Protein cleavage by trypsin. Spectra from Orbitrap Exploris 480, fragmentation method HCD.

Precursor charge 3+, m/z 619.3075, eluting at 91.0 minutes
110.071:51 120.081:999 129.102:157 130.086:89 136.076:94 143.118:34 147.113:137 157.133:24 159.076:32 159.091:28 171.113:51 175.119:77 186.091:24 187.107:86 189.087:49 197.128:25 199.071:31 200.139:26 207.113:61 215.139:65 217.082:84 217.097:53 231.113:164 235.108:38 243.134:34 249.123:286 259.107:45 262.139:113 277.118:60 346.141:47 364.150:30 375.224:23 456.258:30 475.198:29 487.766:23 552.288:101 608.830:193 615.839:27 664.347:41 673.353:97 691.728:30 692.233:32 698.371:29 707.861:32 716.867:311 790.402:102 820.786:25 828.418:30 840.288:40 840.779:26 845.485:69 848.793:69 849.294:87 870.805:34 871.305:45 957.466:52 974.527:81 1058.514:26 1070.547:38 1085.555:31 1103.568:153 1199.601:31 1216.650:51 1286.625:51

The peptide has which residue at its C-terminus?
K (lysine).

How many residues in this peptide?
It contains 15 residues.

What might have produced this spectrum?
1) EFFSEIEETRVNIDK, probability 99%

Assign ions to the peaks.
immonium F 120.081
y1-H2O 129.102
y1-NH3 130.086
y1 147.113
int. SE-CO 189.087
int. SE-H2O 199.071
int. FS-CO 207.113
int. EI-CO 215.139
int. SE 217.082
int. FS-H2O 217.097
int. FS 235.108
int. EI 243.134
a2 249.123
b2-H2O 259.107
y2 262.139
b2 277.118
int. FSE-H2O 346.141
int. FSE 364.150
y3 375.224
y8(2+) 487.766
y9(2+) 552.288
y10(2+) 608.830
y11-H2O(2+) 664.347
y11(2+) 673.353
y12-H2O(2+) 707.861
y12(2+) 716.867
y13(2+) 790.402
y7 845.485
y8 974.527
y9-H2O 1085.555
y9 1103.568
y10 1216.650

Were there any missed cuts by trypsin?
Missed sites: 1, after R10.

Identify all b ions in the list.
b2.

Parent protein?
Syntaxin-3 (STX3, A0AAA9TUV7), residues 34 to 48.